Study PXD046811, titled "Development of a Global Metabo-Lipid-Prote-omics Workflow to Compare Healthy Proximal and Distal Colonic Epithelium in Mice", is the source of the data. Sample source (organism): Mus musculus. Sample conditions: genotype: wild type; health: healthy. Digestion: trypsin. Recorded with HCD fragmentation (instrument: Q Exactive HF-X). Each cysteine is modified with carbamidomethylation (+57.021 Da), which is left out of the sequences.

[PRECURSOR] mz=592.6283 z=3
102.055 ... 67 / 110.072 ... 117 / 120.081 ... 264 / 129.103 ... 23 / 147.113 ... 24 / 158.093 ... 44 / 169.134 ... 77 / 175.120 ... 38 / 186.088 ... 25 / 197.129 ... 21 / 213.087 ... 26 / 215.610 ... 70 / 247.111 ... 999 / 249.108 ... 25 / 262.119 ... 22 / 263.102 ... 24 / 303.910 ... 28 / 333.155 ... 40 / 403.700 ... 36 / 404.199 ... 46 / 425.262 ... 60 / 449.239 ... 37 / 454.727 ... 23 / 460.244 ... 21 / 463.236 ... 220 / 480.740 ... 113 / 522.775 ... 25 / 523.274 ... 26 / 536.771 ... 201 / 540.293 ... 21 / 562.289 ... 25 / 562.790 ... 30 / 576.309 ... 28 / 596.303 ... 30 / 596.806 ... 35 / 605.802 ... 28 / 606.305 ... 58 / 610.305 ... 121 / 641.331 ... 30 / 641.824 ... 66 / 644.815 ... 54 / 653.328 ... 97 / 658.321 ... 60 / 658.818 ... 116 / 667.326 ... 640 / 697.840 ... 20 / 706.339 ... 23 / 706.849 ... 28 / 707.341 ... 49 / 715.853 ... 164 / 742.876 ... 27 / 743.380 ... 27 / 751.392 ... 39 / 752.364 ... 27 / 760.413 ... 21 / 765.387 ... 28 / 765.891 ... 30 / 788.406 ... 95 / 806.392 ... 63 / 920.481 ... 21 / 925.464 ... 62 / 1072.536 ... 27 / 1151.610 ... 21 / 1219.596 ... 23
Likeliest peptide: QDRFAGLHFFNPVPM 0.99
Chemical formula: C83H118N22O20S
Explained intensity: 69%
Taxon: Mus musculus
Observed mass: 1774.863 Da
Peptide ends: one end was not made by the enzyme
Residues whose order the peaks leave open: Q1-L7, P14-M15
Assigned peaks:
110.072 imm(H)
120.081 imm(F)
169.134 internal-PV-28
197.129 internal-PV
247.111 y2
262.119 internal-FN
454.727 b8-17^2
463.236 b8^2
536.771 b9^2
610.305 b10^2
658.321 b11-18^2
658.818 b11-17^2
667.326 b11^2
706.849 b12-18^2
707.341 b12-17^2
715.853 b12^2
760.413 a7
765.387 b13^2
765.891 b13^2 M+1
788.406 b7
925.464 b8
1072.536 b9
1219.596 b10